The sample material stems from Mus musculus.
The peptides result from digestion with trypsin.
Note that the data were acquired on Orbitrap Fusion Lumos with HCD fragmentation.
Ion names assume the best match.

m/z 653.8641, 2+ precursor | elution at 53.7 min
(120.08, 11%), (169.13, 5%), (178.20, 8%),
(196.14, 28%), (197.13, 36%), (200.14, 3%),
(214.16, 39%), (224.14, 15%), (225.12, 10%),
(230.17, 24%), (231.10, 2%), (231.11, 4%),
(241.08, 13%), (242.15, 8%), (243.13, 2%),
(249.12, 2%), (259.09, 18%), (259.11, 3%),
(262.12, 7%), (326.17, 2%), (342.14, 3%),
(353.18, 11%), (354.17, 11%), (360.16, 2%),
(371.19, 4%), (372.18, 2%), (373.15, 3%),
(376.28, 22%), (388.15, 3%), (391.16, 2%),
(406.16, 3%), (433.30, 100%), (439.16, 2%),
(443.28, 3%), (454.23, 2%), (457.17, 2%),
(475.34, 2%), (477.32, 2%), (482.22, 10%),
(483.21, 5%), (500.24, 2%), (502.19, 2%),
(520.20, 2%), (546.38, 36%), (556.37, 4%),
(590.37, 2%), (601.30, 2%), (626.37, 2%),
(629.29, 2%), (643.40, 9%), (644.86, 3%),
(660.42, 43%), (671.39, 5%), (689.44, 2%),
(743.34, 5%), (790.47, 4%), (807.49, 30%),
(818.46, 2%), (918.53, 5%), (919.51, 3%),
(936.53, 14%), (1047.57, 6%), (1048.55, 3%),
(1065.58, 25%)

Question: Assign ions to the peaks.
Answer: y1 +K(+229.16) at 376.28, y2 +G at 433.30, y3 +I at 546.38, y4 +N at 660.42, y5 +F at 807.49, y6 +E at 936.53, y7 +E at 1065.58, b2 +QI at 242.15, b3 +E at 371.19, b4 +E at 500.24, y4-NH3 at 643.40, y5-NH3 at 790.47, y6-H2O at 918.53, y6-NH3 at 919.51, y7-H2O at 1047.57, y7-NH3 at 1048.55, b2-H2O at 224.14, b2-NH3 at 225.12, b3-H2O at 353.18, b3-NH3 at 354.17, b4-H2O at 482.22, b4-NH3 at 483.21, b5-H2O at 629.29, b6-H2O at 743.34, a2 at 214.16, prec-H2O 2+ at 644.86, int EE-CO at 231.10, int EE-H2O at 241.08, int IE at 243.13, int EE at 259.09, int FN at 262.12, int IEE at 372.18, int EFN-H2O at 373.15, int EEF-H2O at 388.15, int EFN at 391.16, int EEF at 406.16, int EEFN at 520.20, imm F at 120.08, cleaved tag at 230.17

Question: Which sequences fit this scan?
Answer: QIEEFNIGK(+229.16), probability 99%

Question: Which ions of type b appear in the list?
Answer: b2, b3 and b4.